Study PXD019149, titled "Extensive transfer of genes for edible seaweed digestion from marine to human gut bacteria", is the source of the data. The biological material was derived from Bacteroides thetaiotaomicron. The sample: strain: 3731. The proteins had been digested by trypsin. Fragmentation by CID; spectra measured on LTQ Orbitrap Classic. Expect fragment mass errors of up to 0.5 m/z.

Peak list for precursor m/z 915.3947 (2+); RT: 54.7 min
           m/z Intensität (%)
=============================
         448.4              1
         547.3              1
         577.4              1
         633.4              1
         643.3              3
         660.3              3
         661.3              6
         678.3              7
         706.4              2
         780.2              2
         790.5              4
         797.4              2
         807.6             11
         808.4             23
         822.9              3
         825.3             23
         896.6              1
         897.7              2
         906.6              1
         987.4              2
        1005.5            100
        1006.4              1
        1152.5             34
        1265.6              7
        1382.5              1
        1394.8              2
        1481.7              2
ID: ANYSELFPSDEESADR
P(correct): 0.99
Lower-ranked matches: none close
Calculated mass: 1828.7752 Da
Precursor error: -0.2 ppm
Explained intensity: 90%
Precursor neutral mass: 1828.775 Da
Residues whose order the peaks leave open: A1-N2, Y3-E5, P8-D10, E12-R16
Annotation:
  577.4 y5
  660.3 b6-H2O
  661.3 b6-NH3
  678.3 b6
  706.4 y6
  807.6 b7-H2O
  808.4 b7-NH3
  822.9 y14++
  825.3 b7
  987.4 y9-H2O
  1005.5 y9
  1006.4 y9 M+1
  1152.5 y10
  1265.6 y11